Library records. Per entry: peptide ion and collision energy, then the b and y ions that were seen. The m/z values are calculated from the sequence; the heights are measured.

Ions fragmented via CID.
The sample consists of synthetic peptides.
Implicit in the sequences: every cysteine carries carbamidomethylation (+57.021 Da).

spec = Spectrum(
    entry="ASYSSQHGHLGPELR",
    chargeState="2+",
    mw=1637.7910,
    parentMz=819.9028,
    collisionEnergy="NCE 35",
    peaks=[(288.203, 25, "y2"), (322.140, 1, "b3"), (381.164, 1, "b7²⁺"), (409.172, 3, "b4"), (411.235, 1, "y7²⁺"), (417.246, 1, "y3"), (439.746, 1, "y8²⁺"), (478.204, 2, "b9²⁺"), (496.204, 2, "b5"), (508.275, 5, "y9²⁺"), (514.298, 25, "y4"), (563.257, 3, "b11²⁺"), (571.320, 100, "y5"), (572.305, 21, "y10²⁺"), (611.784, 1, "b12²⁺"), (615.821, 15, "y11²⁺"), (624.262, 6, "b6"), (659.337, 24, "y12²⁺"), (676.305, 3, "b13²⁺"), (684.404, 58, "y6"), (740.868, 33, "y13²⁺"), (761.321, 31, "b7"), (784.384, 15, "y14²⁺"), (821.463, 1, "y7"), (878.484, 92, "y8"), (955.402, 38, "b9"), (1015.543, 70, "y9"), (1068.486, 65, "b10"), (1125.507, 25, "b11"), (1143.602, 8, "y10"), (1222.560, 1, "b12"), (1230.634, 10, "y11"), (1317.666, 5, "y12"), (1351.603, 29, "b13"), (1464.687, 13, "b14"), (1480.729, 1, "y13")]
)

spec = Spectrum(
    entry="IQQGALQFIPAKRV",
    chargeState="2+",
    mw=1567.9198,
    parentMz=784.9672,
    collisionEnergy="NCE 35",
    peaks=[(242.150, 2, "b2"), (274.187, 3, "y2"), (370.208, 3, "b3"), (402.282, 1, "y3"), (427.230, 1, "b4"), (473.319, 2, "y4"), (479.795, 1, "y8²⁺"), (498.267, 5, "b5"), (536.337, 1, "y9²⁺"), (570.372, 100, "y5"), (600.367, 3, "y11²⁺"), (611.351, 5, "b6"), (648.377, 1, "b12²⁺"), (664.396, 21, "y12²⁺"), (683.456, 19, "y6"), (726.428, 9, "b13²⁺"), (728.425, 8, "y13²⁺"), (739.410, 5, "b7"), (830.525, 24, "y7"), (886.478, 9, "b8"), (958.583, 25, "y8"), (999.562, 20, "b9"), (1071.667, 16, "y9"), (1096.615, 1, "b10"), (1142.704, 4, "y10"), (1167.652, 1, "b11"), (1199.726, 12, "y11"), (1295.747, 1, "b12"), (1327.784, 12, "y12"), (1451.848, 1, "b13"), (1455.843, 1, "y13")]
)

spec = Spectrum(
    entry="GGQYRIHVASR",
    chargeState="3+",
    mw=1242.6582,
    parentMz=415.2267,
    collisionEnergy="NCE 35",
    peaks=[(115.050, 1, "b2"), (131.579, 1, "y2²⁺"), (167.098, 1, "y3²⁺"), (175.119, 7, "y1"), (216.632, 4, "y4²⁺"), (243.109, 5, "b3"), (262.151, 7, "y2"), (281.640, 12, "b5²⁺"), (285.161, 21, "y5²⁺"), (333.188, 74, "y3"), (338.182, 2, "b6²⁺"), (341.703, 7, "y6²⁺"), (406.712, 67, "b7²⁺"), (419.754, 13, "y7²⁺"), (432.257, 100, "y4"), (456.246, 30, "b8²⁺"), (491.764, 10, "b9²⁺"), (501.286, 89, "y8²⁺"), (535.281, 3, "b10²⁺"), (562.273, 9, "b5"), (565.315, 40, "y9²⁺"), (569.315, 12, "y5"), (593.826, 1, "y10²⁺"), (675.357, 12, "b6"), (682.399, 3, "y6"), (812.416, 8, "b7"), (838.501, 1, "y7"), (911.485, 1, "b8"), (982.522, 1, "b9"), (1069.554, 1, "b10")]
)

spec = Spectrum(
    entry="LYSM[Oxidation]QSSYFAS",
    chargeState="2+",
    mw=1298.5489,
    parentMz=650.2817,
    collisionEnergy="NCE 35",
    peaks=[(277.155, 6, "b2"), (324.155, 28, "y3"), (364.187, 9, "b3"), (487.219, 36, "y4"), (511.222, 46, "b4"), (574.251, 73, "y5"), (639.281, 72, "b5"), (661.283, 16, "y6"), (726.313, 68, "b6"), (789.341, 20, "y7"), (813.345, 48, "b7"), (936.377, 8, "y8"), (976.408, 90, "b8"), (1023.409, 16, "y9"), (1123.476, 100, "b9"), (1186.472, 2, "y10"), (1194.514, 9, "b10")]
)

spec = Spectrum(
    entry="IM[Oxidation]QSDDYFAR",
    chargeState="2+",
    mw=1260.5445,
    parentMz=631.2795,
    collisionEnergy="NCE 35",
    peaks=[(246.156, 4, "y2"), (261.127, 20, "b2"), (336.161, 1, "y5²⁺"), (389.185, 7, "b3"), (393.224, 10, "y3"), (437.190, 1, "y7²⁺"), (476.217, 4, "b4"), (501.220, 3, "y8²⁺"), (556.288, 13, "y4"), (574.737, 46, "y9²⁺"), (591.244, 7, "b5"), (671.315, 11, "y5"), (706.271, 6, "b6"), (786.342, 15, "y6"), (869.335, 4, "b7"), (873.374, 36, "y7"), (1001.432, 100, "y8"), (1016.403, 3, "b8"), (1087.440, 3, "b9"), (1148.468, 2, "y9")]
)

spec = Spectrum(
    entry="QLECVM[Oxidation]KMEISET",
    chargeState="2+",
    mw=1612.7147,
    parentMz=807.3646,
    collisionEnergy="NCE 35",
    peaks=[(242.150, 2, "b2"), (249.108, 5, "y2"), (336.140, 17, "y3"), (371.193, 11, "b3"), (419.205, 3, "y7²⁺"), (449.224, 8, "y4"), (453.215, 6, "b7²⁺"), (492.722, 4, "y8²⁺"), (518.735, 14, "b8²⁺"), (531.223, 11, "b4"), (542.257, 9, "y9²⁺"), (578.267, 9, "y5"), (583.256, 35, "b9²⁺"), (622.272, 11, "y10²⁺"), (630.292, 21, "b5"), (639.798, 71, "b10²⁺"), (683.314, 57, "b11²⁺"), (686.793, 16, "y11²⁺"), (709.307, 17, "y6"), (743.335, 56, "y12²⁺"), (747.836, 100, "b12²⁺"), (777.327, 32, "b6"), (837.402, 3, "y7"), (905.422, 8, "b7"), (984.438, 20, "y8"), (1036.462, 6, "b8"), (1083.506, 4, "y9"), (1165.505, 17, "b9"), (1243.537, 9, "y10"), (1278.589, 76, "b10"), (1365.621, 19, "b11"), (1372.579, 5, "y11")]
)

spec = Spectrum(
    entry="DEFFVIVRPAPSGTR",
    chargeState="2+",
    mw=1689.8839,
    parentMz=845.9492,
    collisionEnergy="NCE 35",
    peaks=[(245.077, 2, "b2"), (276.167, 1, "y2"), (333.188, 1, "y3"), (343.185, 1, "y7²⁺"), (392.145, 9, "b3"), (420.220, 1, "y4"), (421.236, 1, "y8²⁺"), (470.770, 1, "y9²⁺"), (517.273, 5, "y5"), (527.312, 2, "y10²⁺"), (539.214, 7, "b4"), (552.298, 1, "b9²⁺"), (576.846, 3, "y11²⁺"), (588.310, 1, "y6"), (636.343, 1, "b11²⁺"), (638.282, 8, "b5"), (650.380, 4, "y12²⁺"), (679.859, 1, "b12²⁺"), (685.363, 40, "y7"), (708.370, 1, "b13²⁺"), (723.914, 60, "y13²⁺"), (751.366, 3, "b6"), (758.893, 1, "b14²⁺"), (788.436, 100, "y14²⁺"), (850.435, 1, "b7"), (940.532, 1, "y9"), (1006.536, 15, "b8"), (1053.616, 2, "y10"), (1103.588, 1, "b9"), (1152.685, 1, "y11"), (1174.625, 6, "b10"), (1271.678, 1, "b11"), (1299.753, 1, "y12"), (1358.710, 1, "b12"), (1415.732, 1, "b13"), (1446.822, 1, "y13"), (1516.779, 5, "b14")]
)

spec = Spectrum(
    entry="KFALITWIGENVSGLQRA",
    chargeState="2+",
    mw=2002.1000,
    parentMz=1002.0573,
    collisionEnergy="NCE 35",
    peaks=[(347.208, 1, "b3"), (374.215, 4, "y3"), (460.292, 5, "b4"), (487.257, 2, "y9²⁺"), (487.299, 2, "y4"), (544.320, 12, "y5"), (572.309, 1, "y11²⁺"), (573.376, 20, "b5"), (580.329, 1, "b10²⁺"), (631.352, 23, "y6"), (637.351, 1, "b11²⁺"), (665.349, 1, "y12²⁺"), (674.424, 9, "b6"), (730.401, 7, "b13²⁺"), (730.421, 7, "y7"), (772.415, 2, "y14²⁺"), (815.454, 3, "b15²⁺"), (844.464, 25, "y8"), (860.503, 21, "b7"), (864.476, 2, "y16²⁺"), (879.483, 1, "b16²⁺"), (957.533, 40, "b17²⁺"), (973.506, 63, "y9"), (973.587, 63, "b8"), (1030.528, 100, "y10"), (1030.608, 100, "b9"), (1143.612, 52, "y11"), (1159.651, 11, "b10"), (1273.694, 3, "b11"), (1329.691, 35, "y12"), (1372.762, 12, "b12"), (1430.739, 55, "y13"), (1459.794, 9, "b13"), (1516.816, 2, "b14"), (1543.823, 14, "y14"), (1629.900, 4, "b15"), (1656.907, 4, "y15"), (1727.944, 3, "y16"), (1757.958, 2, "b16"), (1875.012, 2, "y17")]
)

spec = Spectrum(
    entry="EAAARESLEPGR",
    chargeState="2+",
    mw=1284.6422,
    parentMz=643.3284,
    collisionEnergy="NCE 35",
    peaks=[(201.087, 1, "b2"), (232.140, 1, "y2"), (272.124, 1, "b3"), (329.193, 81, "y3"), (343.161, 1, "b4"), (358.172, 1, "b7²⁺"), (394.201, 1, "y7²⁺"), (458.236, 5, "y4"), (472.251, 2, "y8²⁺"), (479.235, 1, "b9²⁺"), (499.262, 6, "b5"), (507.770, 2, "y9²⁺"), (527.762, 1, "b10²⁺"), (543.289, 4, "y10²⁺"), (571.320, 4, "y5"), (578.807, 60, "y11²⁺"), (628.305, 8, "b6"), (658.352, 12, "y6"), (715.337, 2, "b7"), (787.394, 13, "y7"), (828.421, 14, "b8"), (943.496, 1, "y8"), (957.464, 100, "b9"), (1014.533, 1, "y9"), (1054.516, 1, "b10"), (1085.570, 1, "y10"), (1111.538, 7, "b11"), (1156.607, 1, "y11")]
)

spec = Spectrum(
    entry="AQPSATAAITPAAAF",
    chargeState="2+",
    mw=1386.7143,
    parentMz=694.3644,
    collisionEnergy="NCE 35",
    peaks=[(237.123, 1, "y2"), (297.156, 1, "b3"), (308.160, 1, "y3"), (379.198, 1, "y4"), (384.188, 1, "b4"), (455.225, 1, "b5"), (476.250, 12, "y5"), (556.273, 2, "b6"), (577.298, 88, "y6"), (627.310, 6, "b7"), (690.382, 1, "y7"), (698.347, 1, "b8"), (761.419, 8, "y8"), (811.431, 100, "b9"), (832.456, 2, "y9"), (912.479, 13, "b10"), (933.504, 2, "y10"), (1004.541, 1, "y11"), (1009.531, 1, "b11"), (1080.568, 1, "b12"), (1091.573, 1, "y12"), (1151.605, 3, "b13"), (1188.626, 1, "y13"), (1222.643, 2, "b14"), (1316.684, 1, "y14")]
)

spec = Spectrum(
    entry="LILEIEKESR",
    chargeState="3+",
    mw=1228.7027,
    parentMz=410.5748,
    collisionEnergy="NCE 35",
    peaks=[(175.119, 1, "y1"), (196.100, 1, "y3²⁺"), (227.175, 70, "b2"), (260.148, 1, "y4²⁺"), (262.151, 9, "y2"), (324.669, 1, "y5²⁺"), (340.259, 2, "b3"), (381.211, 8, "y6²⁺"), (391.194, 5, "y3"), (445.733, 17, "y7²⁺"), (469.302, 4, "b4"), (484.787, 2, "b8²⁺"), (502.275, 8, "y8²⁺"), (519.289, 2, "y4"), (528.303, 1, "b9²⁺"), (558.817, 100, "y9²⁺"), (582.386, 1, "b5"), (648.331, 1, "y5"), (711.429, 1, "b6"), (761.415, 2, "y6"), (839.524, 1, "b7"), (890.458, 1, "y7")]
)

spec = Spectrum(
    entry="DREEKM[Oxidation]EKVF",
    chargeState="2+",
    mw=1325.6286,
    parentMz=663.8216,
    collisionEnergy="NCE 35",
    peaks=[(265.155, 1, "y2"), (272.135, 1, "b2"), (329.661, 1, "b5²⁺"), (335.167, 1, "y5²⁺"), (393.250, 3, "y3"), (399.215, 1, "y6²⁺"), (401.178, 3, "b3"), (403.179, 1, "b6²⁺"), (463.736, 1, "y7²⁺"), (467.700, 2, "b7²⁺"), (522.292, 4, "y4"), (528.258, 1, "y8²⁺"), (530.221, 9, "b4"), (531.748, 53, "b8²⁺"), (581.282, 100, "b9²⁺"), (606.308, 32, "y9²⁺"), (658.315, 1, "b5"), (669.328, 1, "y5"), (797.423, 3, "y6"), (805.351, 3, "b6"), (926.465, 1, "y7"), (934.393, 7, "b7"), (1055.508, 1, "y8"), (1062.488, 3, "b8"), (1161.557, 1, "b9"), (1211.609, 1, "y9")]
)

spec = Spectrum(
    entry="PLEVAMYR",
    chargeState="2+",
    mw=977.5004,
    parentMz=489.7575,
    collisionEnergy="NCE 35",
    peaks=[(175.119, 3, "y1"), (211.144, 24, "b2"), (320.168, 1, "y5²⁺"), (338.182, 7, "y2"), (340.187, 27, "b3"), (439.255, 37, "b4"), (441.231, 2, "y7²⁺"), (469.223, 17, "y3"), (510.292, 6, "b5"), (540.260, 39, "y4"), (639.328, 37, "y5"), (641.333, 3, "b6"), (768.371, 100, "y6"), (804.396, 1, "b7"), (881.455, 12, "y7")]
)

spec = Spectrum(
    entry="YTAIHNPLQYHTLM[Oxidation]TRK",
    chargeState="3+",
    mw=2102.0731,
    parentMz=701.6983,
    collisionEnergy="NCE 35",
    peaks=[(265.118, 3, "b2"), (276.152, 2, "y4²⁺"), (303.214, 2, "y2"), (336.155, 4, "b3"), (383.218, 2, "y6²⁺"), (399.201, 3, "b7²⁺"), (404.262, 3, "y3"), (449.239, 4, "b4"), (451.747, 3, "y7²⁺"), (533.279, 5, "y8²⁺"), (551.297, 7, "y4"), (586.298, 18, "b5"), (597.308, 13, "y9²⁺"), (601.304, 10, "b10²⁺"), (664.381, 16, "y5"), (669.833, 41, "b11²⁺"), (702.377, 1, "y11²⁺"), (720.357, 6, "b12²⁺"), (759.398, 46, "y12²⁺"), (765.429, 16, "y6"), (797.394, 7, "b7"), (827.928, 100, "y13²⁺"), (850.417, 8, "b14²⁺"), (884.470, 24, "y14²⁺"), (900.941, 4, "b15²⁺"), (902.488, 11, "y7"), (910.478, 5, "b8"), (919.988, 38, "y15²⁺"), (970.512, 5, "y16²⁺"), (978.991, 6, "b16²⁺"), (1038.537, 5, "b9"), (1065.551, 5, "y8"), (1193.609, 2, "y9"), (1201.600, 5, "b10"), (1306.694, 1, "y10"), (1338.659, 1, "b11"), (1403.746, 4, "y11")]
)